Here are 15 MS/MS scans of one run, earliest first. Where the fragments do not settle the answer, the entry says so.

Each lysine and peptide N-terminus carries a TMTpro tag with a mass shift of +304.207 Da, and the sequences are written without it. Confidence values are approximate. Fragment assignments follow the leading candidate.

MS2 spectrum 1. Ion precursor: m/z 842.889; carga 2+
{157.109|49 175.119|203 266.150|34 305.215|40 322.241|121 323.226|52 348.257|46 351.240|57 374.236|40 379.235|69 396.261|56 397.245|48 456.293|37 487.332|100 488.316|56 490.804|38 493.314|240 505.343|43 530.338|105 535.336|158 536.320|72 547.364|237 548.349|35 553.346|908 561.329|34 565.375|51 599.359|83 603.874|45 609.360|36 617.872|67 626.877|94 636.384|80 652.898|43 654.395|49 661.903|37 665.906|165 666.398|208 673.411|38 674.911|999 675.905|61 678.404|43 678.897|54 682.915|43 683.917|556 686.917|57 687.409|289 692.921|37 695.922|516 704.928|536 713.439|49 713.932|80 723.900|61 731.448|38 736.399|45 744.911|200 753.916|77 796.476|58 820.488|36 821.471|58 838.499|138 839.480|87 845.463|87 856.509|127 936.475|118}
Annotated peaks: {"175.119": "y1", "456.293": "y4", "553.346": "y5", "157.109": "y1-H2O", "536.320": "y5-NH3", "636.384": "y6-H3PO4", "530.338": "b2-H3PO4", "305.215": "intact tag"}
First choice: S(+79.97)RS(+79.97)RT(+79.97)PPAIR (very strong, 98%)
Theoretical neutral mass: 1683.7585 Da | From protein: Serine/arginine repetitive matrix protein 2 (Srrm2, Q8BTI8) | Stretches of unproven order: S1-T5, P7-I9

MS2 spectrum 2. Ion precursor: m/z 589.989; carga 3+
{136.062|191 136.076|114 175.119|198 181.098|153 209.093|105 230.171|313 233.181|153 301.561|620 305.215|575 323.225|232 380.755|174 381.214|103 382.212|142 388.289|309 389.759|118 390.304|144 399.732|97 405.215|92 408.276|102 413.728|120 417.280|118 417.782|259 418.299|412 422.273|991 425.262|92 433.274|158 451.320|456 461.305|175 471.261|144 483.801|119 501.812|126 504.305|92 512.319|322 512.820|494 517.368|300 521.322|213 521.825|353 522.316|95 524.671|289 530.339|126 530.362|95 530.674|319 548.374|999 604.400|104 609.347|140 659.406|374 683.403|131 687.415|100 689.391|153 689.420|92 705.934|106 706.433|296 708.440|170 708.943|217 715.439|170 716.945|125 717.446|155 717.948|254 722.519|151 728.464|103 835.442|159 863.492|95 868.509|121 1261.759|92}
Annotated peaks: {"451.320": "y1", "548.374": "y2", "413.728": "y4^2", "418.299": "b1", "517.368": "b2", "604.400": "b3", "380.755": "b4^2", "471.261": "b5^2", "530.362": "y2-H2O", "728.464": "y4-H3PO4", "405.215": "y4-NH3^2", "422.273": "b5-H3PO4^2", "390.304": "a1", "305.215": "intact tag"}
First choice: LVSRT(+79.97)PT(+79.97)PK isolated at M+1 (very strong, 99%)
Theoretical neutral mass: 1765.9390 Da | From protein: Probable JmjC domain-containing histone demethylation protein 2C (Jmjd1c, Q69ZK6) | Stretches of unproven order: P6-T7

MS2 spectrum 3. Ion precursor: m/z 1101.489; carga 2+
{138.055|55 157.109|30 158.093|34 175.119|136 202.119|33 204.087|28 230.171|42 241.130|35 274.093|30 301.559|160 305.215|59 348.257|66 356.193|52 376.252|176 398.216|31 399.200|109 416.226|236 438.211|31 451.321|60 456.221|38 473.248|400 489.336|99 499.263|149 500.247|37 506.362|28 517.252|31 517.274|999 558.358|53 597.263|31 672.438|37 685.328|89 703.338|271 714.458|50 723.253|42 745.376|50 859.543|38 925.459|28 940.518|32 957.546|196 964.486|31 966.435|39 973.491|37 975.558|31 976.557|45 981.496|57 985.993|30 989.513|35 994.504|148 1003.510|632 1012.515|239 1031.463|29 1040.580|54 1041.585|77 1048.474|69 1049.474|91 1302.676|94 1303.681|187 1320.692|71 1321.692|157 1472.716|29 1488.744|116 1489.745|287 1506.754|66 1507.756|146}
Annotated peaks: {"175.119": "y1", "416.226": "y4", "376.252": "b1", "489.336": "b2", "157.109": "y1-H2O", "158.093": "y1-NH3", "398.216": "y4-H2O", "399.200": "y4-NH3", "499.263": "y5-H3PO4", "685.328": "y7-H3PO4", "1048.474": "y10-H3PO4", "558.358": "b3-H3PO4", "714.458": "b4-H3PO4", "957.546": "b6-H3PO4", "1320.692": "b9-H3PO4", "1506.754": "b11-H3PO4", "348.257": "a1", "305.215": "intact tag", "1049.474": "y10-H3PO4 13C", "1321.692": "b9-H3PO4 13C", "1507.756": "b11-H3PO4 13C"}
First choice: ALS(+79.97)RQDTFDADT(+79.97)PGSR isolated at M+1 (strong, 85%) / ALS(+79.97)RQDT(+79.97)FDADTPGSR isolated at M+1 (very weak, 10%)
Theoretical neutral mass: 2199.9523 Da | From protein: Voltage-dependent L-type calcium channel subunit beta-1 (Cacnb1, Q8R3Z5) | Stretches of unproven order: S3-T12, P13-S15

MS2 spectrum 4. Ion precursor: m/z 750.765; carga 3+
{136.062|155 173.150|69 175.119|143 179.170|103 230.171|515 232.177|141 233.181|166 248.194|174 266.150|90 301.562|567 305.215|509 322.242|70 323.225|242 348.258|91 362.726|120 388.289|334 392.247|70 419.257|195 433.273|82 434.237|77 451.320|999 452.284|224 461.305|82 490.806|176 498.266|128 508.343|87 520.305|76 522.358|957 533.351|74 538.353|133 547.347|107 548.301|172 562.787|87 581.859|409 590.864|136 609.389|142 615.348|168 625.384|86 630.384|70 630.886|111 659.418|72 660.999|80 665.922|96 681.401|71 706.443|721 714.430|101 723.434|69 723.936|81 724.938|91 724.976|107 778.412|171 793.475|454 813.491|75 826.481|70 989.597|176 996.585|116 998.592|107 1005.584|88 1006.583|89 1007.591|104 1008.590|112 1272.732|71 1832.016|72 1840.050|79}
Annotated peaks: {"451.320": "y1", "522.358": "y2", "609.389": "y3", "706.443": "y4", "793.475": "y5", "989.597": "y7", "419.257": "b1", "548.301": "b2", "490.806": "b3^2", "547.347": "b4^2", "581.859": "b5-H3PO4^2", "630.384": "b6-H3PO4^2", "723.434": "b8-H3PO4^2", "520.305": "a2", "305.215": "intact tag", "630.886": "b6-H3PO4^2 13C", "723.936": "b8-H3PO4^2 13C"}
First choice: NEKLS(+79.97)PVSPSAK isolated at M+1 (very strong, 99%)
Theoretical neutral mass: 2248.2650 Da | From protein: Ankyrin-2 (Ank2, Q8C8R3) | Stretches of unproven order: P6-V7

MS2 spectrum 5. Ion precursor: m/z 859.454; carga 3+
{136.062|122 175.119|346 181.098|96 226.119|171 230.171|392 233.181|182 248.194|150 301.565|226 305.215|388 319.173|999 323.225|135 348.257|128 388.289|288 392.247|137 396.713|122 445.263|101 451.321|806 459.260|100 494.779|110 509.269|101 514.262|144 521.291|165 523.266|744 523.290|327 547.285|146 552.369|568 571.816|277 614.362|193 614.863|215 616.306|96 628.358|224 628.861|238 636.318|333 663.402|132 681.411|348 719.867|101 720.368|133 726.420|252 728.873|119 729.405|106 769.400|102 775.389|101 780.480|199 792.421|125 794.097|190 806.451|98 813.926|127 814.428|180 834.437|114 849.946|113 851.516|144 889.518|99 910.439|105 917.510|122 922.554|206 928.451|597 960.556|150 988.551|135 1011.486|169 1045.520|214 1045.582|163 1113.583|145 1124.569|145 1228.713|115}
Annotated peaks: {"451.321": "y1", "552.369": "y2", "681.411": "y3", "780.480": "y4", "851.516": "y5", "922.554": "y6", "392.247": "b1", "521.291": "b2", "636.318": "b3", "792.421": "b4", "396.713": "b4^2", "663.402": "y3-H2O", "775.389": "b4-NH3", "1045.520": "b7-H3PO4", "523.266": "b7-H3PO4^2", "728.873": "b11-H3PO4^2", "813.926": "b13-H3PO4^2", "305.215": "intact tag", "814.428": "b13-H3PO4^2 13C"}
First choice: SEDRPSS(+79.97)PQVSVAAVETK isolated at M+1 (strong, 85%) / SEDRPS(+79.97)SPQVSVAAVETK isolated at M+1 (very weak, 10%)
Theoretical neutral mass: 2574.3188 Da | Stretches of unproven order: P5-V12

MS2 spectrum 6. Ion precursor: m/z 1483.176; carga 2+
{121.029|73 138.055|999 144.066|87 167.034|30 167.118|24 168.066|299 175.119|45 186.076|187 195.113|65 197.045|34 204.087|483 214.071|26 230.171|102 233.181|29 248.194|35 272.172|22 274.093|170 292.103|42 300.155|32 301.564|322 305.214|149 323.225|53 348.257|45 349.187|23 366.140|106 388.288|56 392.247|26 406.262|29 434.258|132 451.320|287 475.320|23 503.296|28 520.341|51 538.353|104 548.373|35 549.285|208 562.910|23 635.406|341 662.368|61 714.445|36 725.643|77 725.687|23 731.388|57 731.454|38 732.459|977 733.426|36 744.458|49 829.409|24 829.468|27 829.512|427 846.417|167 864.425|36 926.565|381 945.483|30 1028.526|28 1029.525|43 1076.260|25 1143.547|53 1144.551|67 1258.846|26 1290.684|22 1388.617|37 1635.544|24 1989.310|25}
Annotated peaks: {"451.320": "y1", "538.353": "y2", "635.406": "y3", "732.459": "y4", "829.512": "y5", "926.565": "y6", "434.258": "b1", "549.285": "b2", "662.368": "b3", "520.341": "y2-H2O", "714.445": "y4-H2O", "731.388": "b4-H3PO4", "846.417": "b5-H3PO4", "945.483": "b6-H3PO4", "406.262": "a1", "167.118": "int PP-CO", "195.113": "int PP", "305.214": "intact tag"}
First choice: EDLS(+79.97)DVTDEDT(+79.97)GPAQPPPPSK isolated at M+2 (weak, 45%) / EDLSDVT(+79.97)DEDT(+79.97)GPAQPPPPSK isolated at M+2 (very weak, 35%) / EDLS(+79.97)DVT(+79.97)DEDTGPAQPPPPSK isolated at M+2 (very weak, 10%) / EDLSDVT(+79.97)DEDT(+79.97)GPAQ(+0.98)PPPPSK isolated at M+1 (very weak, 5%)
From protein: Rab-like protein 6 (Rabl6, Q5U3K5)

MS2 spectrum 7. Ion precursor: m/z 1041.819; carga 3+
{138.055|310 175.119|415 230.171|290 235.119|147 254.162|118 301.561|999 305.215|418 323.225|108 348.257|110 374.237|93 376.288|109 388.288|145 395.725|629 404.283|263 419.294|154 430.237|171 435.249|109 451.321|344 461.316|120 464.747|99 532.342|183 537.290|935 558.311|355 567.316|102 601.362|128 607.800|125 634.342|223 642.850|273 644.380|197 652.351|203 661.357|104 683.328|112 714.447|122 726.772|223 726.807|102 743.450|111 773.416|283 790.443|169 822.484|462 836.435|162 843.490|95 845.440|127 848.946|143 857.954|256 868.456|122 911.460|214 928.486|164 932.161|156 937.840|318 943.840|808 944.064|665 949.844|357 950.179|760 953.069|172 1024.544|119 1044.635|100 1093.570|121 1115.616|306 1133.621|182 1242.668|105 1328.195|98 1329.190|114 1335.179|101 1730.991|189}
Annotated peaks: {"175.119": "y1", "537.290": "y4", "790.443": "y6", "395.725": "y6^2", "461.316": "b1", "1133.621": "b8", "567.316": "b8^2", "661.357": "b10^2", "773.416": "y6-NH3", "430.237": "y7-H3PO4^2", "644.380": "b3-H2O", "743.450": "b4-H2O", "1115.616": "b8-H2O", "558.311": "b8-H2O^2", "652.351": "b10-H2O^2", "845.440": "b14-H3PO4^2", "305.215": "intact tag"}
First choice: RNSVGSLDSTIEGS(+79.97)VIS(+79.97)S(+79.97)PRPHQR (weak, 50%) / RNS(+79.97)VGSLDSTIEGSVIS(+79.97)S(+79.97)PRPHQR (very weak, 10%) / RNSVGSLDST(+79.97)IEGSVIS(+79.97)S(+79.97)PRPHQR (very weak, 5%) / RNSVGSLDS(+79.97)TIEGSVIS(+79.97)S(+79.97)PRPHQR (very weak, 5%)

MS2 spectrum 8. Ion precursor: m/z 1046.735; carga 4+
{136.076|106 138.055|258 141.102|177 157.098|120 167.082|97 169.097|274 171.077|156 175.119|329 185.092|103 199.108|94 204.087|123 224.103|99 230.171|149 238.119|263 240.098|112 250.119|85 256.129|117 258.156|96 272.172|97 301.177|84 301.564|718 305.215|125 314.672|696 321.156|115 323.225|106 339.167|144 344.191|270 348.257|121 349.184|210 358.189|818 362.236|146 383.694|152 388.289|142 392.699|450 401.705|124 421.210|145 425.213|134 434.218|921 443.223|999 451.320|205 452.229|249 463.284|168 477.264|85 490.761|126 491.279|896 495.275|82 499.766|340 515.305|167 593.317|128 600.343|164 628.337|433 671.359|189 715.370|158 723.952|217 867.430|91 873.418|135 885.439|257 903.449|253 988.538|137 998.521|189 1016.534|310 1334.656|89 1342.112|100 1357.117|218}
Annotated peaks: {"175.119": "y1", "515.305": "y4", "258.156": "y4^2", "362.236": "b1", "491.279": "b2", "628.337": "b3", "314.672": "b3^2", "715.370": "b4", "358.189": "b4^2", "401.705": "b5^2", "903.449": "b6", "452.229": "b6^2", "1016.534": "b7", "671.359": "y6-H3PO4", "873.418": "y8-H3PO4", "349.184": "b4-H2O^2", "392.699": "b5-H2O^2", "885.439": "b6-H2O", "443.223": "b6-H2O^2", "998.521": "b7-H2O", "499.766": "b7-H2O^2", "463.284": "a2", "600.343": "a3", "988.538": "a7", "141.102": "int PA-CO", "157.098": "int PS-CO", "167.082": "int PS-H2O", "169.097": "int PA", "185.092": "int PS", "199.108": "int TP", "238.119": "int PAS-H2O", "256.129": "int PAS", "136.076": "imm. Y", "305.215": "intact tag"}
First choice: GEHSSTLPASTPSYTSGTSPTSLSSLEEDSDSS(+79.97)PSRR isolated at M+2 (moderate, 65%) / GEHSSTLPASTPSYTSGTSPTSLSSLEEDSDS(+79.97)SPSRR isolated at M+2 (very weak, 20%)
From protein: Protein bassoon (Bsn, O88737)

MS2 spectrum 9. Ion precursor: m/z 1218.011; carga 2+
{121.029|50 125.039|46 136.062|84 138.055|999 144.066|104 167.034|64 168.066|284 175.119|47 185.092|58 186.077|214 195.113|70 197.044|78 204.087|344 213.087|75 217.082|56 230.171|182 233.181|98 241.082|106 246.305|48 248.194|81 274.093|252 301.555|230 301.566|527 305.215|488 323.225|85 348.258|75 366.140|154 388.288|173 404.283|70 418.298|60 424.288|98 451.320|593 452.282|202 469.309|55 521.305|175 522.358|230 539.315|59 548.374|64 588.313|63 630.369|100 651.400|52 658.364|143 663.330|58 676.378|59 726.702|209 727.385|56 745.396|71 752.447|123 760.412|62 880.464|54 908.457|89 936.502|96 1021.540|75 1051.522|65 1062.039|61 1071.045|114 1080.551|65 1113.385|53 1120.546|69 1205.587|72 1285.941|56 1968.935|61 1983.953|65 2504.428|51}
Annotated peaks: {"451.320": "y1", "522.358": "y2", "651.400": "y3", "752.447": "y4", "452.282": "b1", "539.315": "b2", "676.378": "b3", "936.502": "y6-H3PO4", "1051.522": "y7-H3PO4", "521.305": "b2-H2O", "658.364": "b3-H2O", "745.396": "b4-H3PO4", "908.457": "b5-H3PO4", "1021.540": "b6-H3PO4", "424.288": "a1", "305.215": "intact tag"}
First choice: FSHS(+79.97)YLS(+79.97)DS(+79.97)DTEAK (strong, 95%)
Theoretical neutral mass: 2434.0029 Da | From protein: Unconventional myosin-XVIIIa (Myo18a, Q9JMH9) | Stretches of unproven order: S4-D10

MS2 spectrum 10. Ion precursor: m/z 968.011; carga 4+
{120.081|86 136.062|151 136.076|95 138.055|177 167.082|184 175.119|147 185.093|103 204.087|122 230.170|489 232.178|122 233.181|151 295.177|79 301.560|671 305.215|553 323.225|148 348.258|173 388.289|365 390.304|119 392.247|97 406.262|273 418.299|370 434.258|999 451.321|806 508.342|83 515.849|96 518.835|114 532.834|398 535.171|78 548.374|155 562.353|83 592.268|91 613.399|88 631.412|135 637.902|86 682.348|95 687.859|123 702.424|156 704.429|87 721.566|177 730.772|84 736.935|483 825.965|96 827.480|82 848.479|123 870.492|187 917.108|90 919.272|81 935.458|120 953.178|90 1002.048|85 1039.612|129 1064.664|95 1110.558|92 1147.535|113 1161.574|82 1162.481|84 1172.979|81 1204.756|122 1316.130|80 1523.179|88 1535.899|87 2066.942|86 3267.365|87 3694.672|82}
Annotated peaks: {"451.321": "y1", "515.849": "y3^2", "1204.756": "y5", "1535.899": "y8", "935.458": "y19^3", "434.258": "b1", "1064.664": "b4", "532.834": "b4^2", "637.902": "b6^2", "702.424": "b7^2", "736.935": "b8-H3PO4^2", "406.262": "a1", "613.399": "int PTK-H2O", "631.412": "int PTK", "120.081": "imm. F", "305.215": "intact tag"}
First choice: EPTKPLES(+79.97)PTS(+79.97)PVSNETTSSFKK isolated at M+1 (weak, 55%) / EPTKPLES(+79.97)PTSPVS(+79.97)NETTSSFKK isolated at M+1 (very weak, 10%) / EPTKPLES(+79.97)PT(+79.97)SPVSN(+0.98)ETTSSFKK (very weak, 10%) / EPTKPLES(+79.97)PT(+79.97)SPVSNETTSSFKK isolated at M+1 (very weak, 5%)
From protein: A-kinase anchor protein 12 (Akap12, Q9WTQ5)

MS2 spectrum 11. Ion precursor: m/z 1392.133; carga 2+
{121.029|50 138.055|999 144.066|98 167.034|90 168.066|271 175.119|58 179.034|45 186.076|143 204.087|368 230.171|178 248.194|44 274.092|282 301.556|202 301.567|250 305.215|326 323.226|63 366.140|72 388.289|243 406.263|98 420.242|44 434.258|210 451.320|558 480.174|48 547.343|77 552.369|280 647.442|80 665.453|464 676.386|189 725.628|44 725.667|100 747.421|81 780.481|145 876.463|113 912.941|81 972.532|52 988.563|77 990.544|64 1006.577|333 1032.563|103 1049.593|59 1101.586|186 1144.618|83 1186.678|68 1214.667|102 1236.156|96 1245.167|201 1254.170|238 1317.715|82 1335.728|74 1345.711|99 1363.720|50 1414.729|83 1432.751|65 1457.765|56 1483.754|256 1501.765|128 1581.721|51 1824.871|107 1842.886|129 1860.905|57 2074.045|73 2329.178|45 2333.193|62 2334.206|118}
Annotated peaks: {"451.320": "y1", "552.369": "y2", "665.453": "y3", "780.481": "y4", "1006.577": "y6", "434.258": "b1", "547.343": "b2", "676.386": "b3", "747.421": "b4", "876.463": "b5", "1032.563": "b6", "647.442": "y3-H2O", "988.563": "y6-H2O", "1101.586": "b7-H3PO4", "1214.667": "b8-H3PO4", "1345.711": "b9-H3PO4", "406.263": "a1", "305.215": "intact tag"}
First choice: ELEAERS(+79.97)LMS(+79.97)S(+79.97)PEDLTK (strong, 90%)
Theoretical neutral mass: 2782.2436 Da | From protein: Microtubule-associated protein 1B (Map1b, P14873) | Stretches of unproven order: S7-S11, P12-E13

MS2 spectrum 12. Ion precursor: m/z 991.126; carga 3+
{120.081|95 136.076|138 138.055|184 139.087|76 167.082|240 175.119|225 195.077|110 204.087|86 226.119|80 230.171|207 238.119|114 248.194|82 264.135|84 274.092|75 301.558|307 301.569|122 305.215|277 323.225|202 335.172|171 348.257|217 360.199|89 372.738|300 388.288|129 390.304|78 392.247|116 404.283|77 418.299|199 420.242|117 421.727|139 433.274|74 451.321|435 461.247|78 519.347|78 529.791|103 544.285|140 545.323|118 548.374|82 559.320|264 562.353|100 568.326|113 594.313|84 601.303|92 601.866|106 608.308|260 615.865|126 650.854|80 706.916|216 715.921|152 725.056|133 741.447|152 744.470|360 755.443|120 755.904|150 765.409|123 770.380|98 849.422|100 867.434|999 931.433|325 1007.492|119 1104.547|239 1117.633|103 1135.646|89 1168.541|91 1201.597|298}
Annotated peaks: {"175.119": "y1", "360.199": "y3", "461.247": "y4", "931.433": "y8", "418.299": "b1", "519.347": "b2", "421.727": "b4^2", "608.308": "b7^2", "544.285": "y5-CH4SO", "770.380": "y7-CH4SO", "867.434": "y8-CH4SO", "1168.541": "y11-H3PO4", "744.470": "b4-H3PO4", "372.738": "b4-H3PO4^2", "1117.633": "b7-H3PO4", "559.320": "b7-H3PO4^2", "615.865": "b8-H3PO4^2", "755.904": "b10-H3PO4^2", "390.304": "a1", "120.081": "imm. F", "305.215": "intact tag"}
First choice: LTRS(+79.97)PFEIIS(+79.97)PPAS(+79.97)PPEM(+15.99)TGQR (strong, 90%)
Theoretical neutral mass: 2970.3325 Da | From protein: Microtubule-associated protein 1A (Map1a, Q9QYR6) | Stretches of unproven order: R3-S4, P5-E7, I8-S14, P15-M18, G20-Q21

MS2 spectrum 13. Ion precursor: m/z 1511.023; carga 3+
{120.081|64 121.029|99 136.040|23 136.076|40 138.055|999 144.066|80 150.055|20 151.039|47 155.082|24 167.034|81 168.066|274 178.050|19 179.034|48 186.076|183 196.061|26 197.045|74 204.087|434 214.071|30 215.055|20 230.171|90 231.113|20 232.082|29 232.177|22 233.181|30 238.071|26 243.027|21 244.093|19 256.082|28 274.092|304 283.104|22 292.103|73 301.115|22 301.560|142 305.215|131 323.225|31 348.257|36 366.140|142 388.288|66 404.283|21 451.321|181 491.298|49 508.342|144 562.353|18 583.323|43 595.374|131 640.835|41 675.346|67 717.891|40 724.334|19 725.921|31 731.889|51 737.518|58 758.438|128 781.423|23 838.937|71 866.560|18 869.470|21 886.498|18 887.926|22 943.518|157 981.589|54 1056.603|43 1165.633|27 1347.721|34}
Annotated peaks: {"451.321": "y1", "508.342": "y2", "595.374": "y3", "758.438": "y4", "886.498": "y5", "943.518": "y6", "1056.603": "y7", "1347.721": "y10", "737.518": "b1", "866.560": "b2", "981.589": "b3", "491.298": "b3^2", "869.470": "y5-NH3", "1165.633": "b5-H3PO4", "583.323": "b5-H3PO4^2", "640.835": "b6-H3PO4^2", "724.334": "b7-H3PO4^2", "887.926": "b10-H3PO4^2", "244.093": "int GEG", "120.081": "imm. F", "136.076": "imm. Y", "305.215": "intact tag"}
First choice: KEDS(+79.97)DDS(+79.97)LVDYGEGVNGQFNEDGSFIGQYSGK isolated at M+2 (strong, 95%)
Theoretical neutral mass: 4528.0454 Da | From protein: Neuronal cell adhesion molecule (Nrcam, Q810U4) | Stretches of unproven order: S4-D22, G23-F25

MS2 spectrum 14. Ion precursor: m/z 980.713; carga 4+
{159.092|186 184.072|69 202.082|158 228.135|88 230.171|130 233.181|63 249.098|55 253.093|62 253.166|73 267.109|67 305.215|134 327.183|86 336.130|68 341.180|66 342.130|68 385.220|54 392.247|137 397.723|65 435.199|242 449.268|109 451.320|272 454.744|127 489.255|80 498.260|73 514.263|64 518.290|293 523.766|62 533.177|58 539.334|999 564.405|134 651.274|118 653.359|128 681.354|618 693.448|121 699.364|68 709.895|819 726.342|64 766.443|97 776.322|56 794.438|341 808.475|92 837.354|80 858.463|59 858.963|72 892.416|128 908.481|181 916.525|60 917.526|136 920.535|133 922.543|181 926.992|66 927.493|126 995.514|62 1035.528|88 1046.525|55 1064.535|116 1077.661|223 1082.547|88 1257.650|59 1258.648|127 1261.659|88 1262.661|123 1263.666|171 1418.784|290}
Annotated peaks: {"451.320": "y1", "564.405": "y2", "693.448": "y3", "808.475": "y4", "1077.661": "y6", "539.334": "y6^2", "1418.784": "y9", "709.895": "y9^2", "392.247": "b1", "449.268": "b2", "892.416": "b5", "858.463": "y12-H3PO4^2", "926.992": "y13-H3PO4^2", "518.290": "b3-H3PO4", "681.354": "b4-H3PO4", "794.438": "b5-H3PO4", "908.481": "b6-H3PO4", "995.514": "b7-H3PO4", "1082.547": "b8-H3PO4", "184.072": "int NS-H2O", "202.082": "int NS", "228.135": "int LN", "249.098": "int EH-H2O", "267.109": "int EH", "342.130": "int DPE", "385.220": "int DIR", "514.263": "int EDIR", "533.177": "int HS(+79.97)LD", "726.342": "int PEDIRD", "159.092": "imm. W", "305.215": "intact tag", "858.963": "y12-H3PO4^2 13C", "927.493": "y13-H3PO4^2 13C"}
First choice: SGS(+79.97)YLNSSINSAWSEHS(+79.97)LDPEDIRDELK isolated at M+2 (strong, 95%)
Theoretical neutral mass: 3916.8055 Da | From protein: Metabotropic glycine receptor (Gpr158, Q8C419) | Stretches of unproven order: S3-L5, N6-D19, P20-D22, I23-R24

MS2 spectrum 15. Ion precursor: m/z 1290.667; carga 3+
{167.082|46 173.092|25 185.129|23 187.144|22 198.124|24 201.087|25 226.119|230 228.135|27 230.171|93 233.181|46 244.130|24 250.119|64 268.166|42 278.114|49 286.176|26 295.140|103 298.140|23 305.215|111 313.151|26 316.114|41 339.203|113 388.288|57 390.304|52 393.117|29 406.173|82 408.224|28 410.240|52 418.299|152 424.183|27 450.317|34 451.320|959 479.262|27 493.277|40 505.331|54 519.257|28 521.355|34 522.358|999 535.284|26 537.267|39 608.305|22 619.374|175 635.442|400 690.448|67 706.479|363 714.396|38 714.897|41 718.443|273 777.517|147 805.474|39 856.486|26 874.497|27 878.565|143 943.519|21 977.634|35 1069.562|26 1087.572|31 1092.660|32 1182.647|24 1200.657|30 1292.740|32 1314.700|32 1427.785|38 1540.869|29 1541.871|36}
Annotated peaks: {"451.320": "y1", "522.358": "y2", "635.442": "y3", "706.479": "y4", "777.517": "y5", "878.565": "y6", "977.634": "y7", "1092.660": "y8", "1292.740": "y10", "418.299": "b1", "505.331": "b2", "619.374": "b3", "718.443": "b4", "805.474": "b5", "874.497": "b6-H3PO4", "390.304": "a1", "690.448": "a4", "173.092": "int AT", "185.129": "int LA", "198.124": "int PQ-CO", "201.087": "int AE", "226.119": "int PQ", "228.135": "int IN", "244.130": "int TAA", "268.166": "int LAT-H2O", "286.176": "int LAT", "316.114": "int AED", "339.203": "int PQL", "393.117": "int S(+79.97)PQ", "410.240": "int PQLA", "305.215": "intact tag"}
First choice: LSNVSS(+79.97)SGSINLLES(+79.97)PQLATLAEDVTAALAK isolated at M+2 (very weak, 30%) / LSNVSSS(+79.97)GSINLLES(+79.97)PQLATLAEDVTAALAK isolated at M+2 (very weak, 20%) / LSNVSSSGS(+79.97)INLLES(+79.97)PQLATLAEDVTAALAK isolated at M+2 (very weak, 10%) / LSNVSS(+79.97)SGSINLLESPQLAT(+79.97)LAEDVTAALAK isolated at M+2 (very weak, 5%)

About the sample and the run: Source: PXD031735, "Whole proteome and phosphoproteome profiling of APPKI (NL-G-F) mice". This one is from Mus musculus. Sample details: material: brain. The peptides come from proteins digested with trypsin. The peptide ions were fragmented by HCD; the mass spectrometer was Q Exactive HF.